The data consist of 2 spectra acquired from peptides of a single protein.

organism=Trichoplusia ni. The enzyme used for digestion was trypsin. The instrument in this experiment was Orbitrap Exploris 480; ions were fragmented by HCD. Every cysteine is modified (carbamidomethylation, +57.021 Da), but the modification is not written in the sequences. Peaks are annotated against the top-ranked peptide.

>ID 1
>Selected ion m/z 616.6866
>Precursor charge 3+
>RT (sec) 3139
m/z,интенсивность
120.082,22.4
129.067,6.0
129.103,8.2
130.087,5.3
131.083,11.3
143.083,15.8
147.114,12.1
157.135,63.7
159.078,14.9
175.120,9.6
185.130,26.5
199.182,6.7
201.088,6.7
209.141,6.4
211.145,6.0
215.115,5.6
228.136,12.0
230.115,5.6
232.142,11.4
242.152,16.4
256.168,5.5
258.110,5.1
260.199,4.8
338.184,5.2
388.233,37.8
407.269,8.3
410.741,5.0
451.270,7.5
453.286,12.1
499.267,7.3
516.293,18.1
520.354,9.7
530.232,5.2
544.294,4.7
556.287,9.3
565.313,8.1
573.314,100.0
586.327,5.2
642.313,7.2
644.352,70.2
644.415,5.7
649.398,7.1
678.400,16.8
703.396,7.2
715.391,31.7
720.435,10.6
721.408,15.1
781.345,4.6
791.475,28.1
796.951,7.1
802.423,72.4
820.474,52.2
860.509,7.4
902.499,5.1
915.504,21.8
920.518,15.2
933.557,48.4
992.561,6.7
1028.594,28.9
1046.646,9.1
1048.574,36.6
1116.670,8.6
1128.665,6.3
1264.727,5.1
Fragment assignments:
- 175.120: y1
- 232.142: y2
- 388.233: y4
- 516.293: y5
- 573.314: y6
- 644.352: y7
- 715.391: y8
- 802.423: y9
- 915.504: y10
- 1028.594: y11
- 1264.727: y13
- 796.951: y16++
- 143.083: b2
- 256.168: b3
- 721.408: b7
- 820.474: b8
- 410.741: b8++
- 933.557: b9
- 1046.646: b10
- 215.115: y2-NH3
- 499.267: y5-NH3
- 556.287: y6-NH3
- 703.396: b7-H2O
- 129.067: internal AG
- 131.083: internal SA-CO
- 157.135: internal AI-CO
- 159.078: internal SA
- 185.130: internal AI
- 228.136: internal IN
- 230.115: internal SAA
- 338.184: internal THV
- 451.270: internal LTHV
Candidates:
1. AAINLTHVLISAAGQGVGR (high, 99%)

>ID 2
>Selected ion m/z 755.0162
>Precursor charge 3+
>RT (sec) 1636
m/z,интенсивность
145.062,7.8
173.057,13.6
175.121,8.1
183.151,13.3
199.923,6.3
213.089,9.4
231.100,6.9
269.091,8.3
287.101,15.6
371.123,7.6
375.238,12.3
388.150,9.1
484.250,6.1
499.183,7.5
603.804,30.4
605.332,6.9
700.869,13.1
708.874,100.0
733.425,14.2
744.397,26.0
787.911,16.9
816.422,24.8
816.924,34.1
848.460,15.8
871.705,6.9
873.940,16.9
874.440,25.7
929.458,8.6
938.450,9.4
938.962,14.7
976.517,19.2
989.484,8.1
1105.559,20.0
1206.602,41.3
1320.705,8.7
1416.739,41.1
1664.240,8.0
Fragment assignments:
- 175.121: y1
- 375.238: y3
- 605.332: y5
- 733.425: y6
- 848.460: y7
- 976.517: y8
- 1105.559: y9
- 1206.602: y10
- 603.804: y10++
- 1416.739: y12
- 708.874: y12++
- 744.397: y13++
- 787.911: y14++
- 816.422: y15++
- 873.940: y16++
- 938.450: y17++
- 173.057: b2
- 287.101: b3
- 388.150: b4
- 929.458: y17-H2O++
- 269.091: b3-H2O
- 371.123: b4-NH3
- 499.183: b5-H2O
- 145.062: a2
- 213.089: internal TE-H2O
- 231.100: internal TE
- 816.924: y15++ 13C
- 874.440: y16++ 13C
Candidates:
1. DGNTEDGSAPITEQDKTESIR (high, 99%)

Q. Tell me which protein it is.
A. Trafficking protein particle complex subunit 12 (LOC113494391, A0A7E5VJN8).

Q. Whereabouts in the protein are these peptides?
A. AAINLTHVLISAAGQGVGR (229-247), DGNTEDGSAPITEQDKTESIR (351-371).

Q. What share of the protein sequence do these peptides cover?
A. 40 of the 571 residues, or 7%.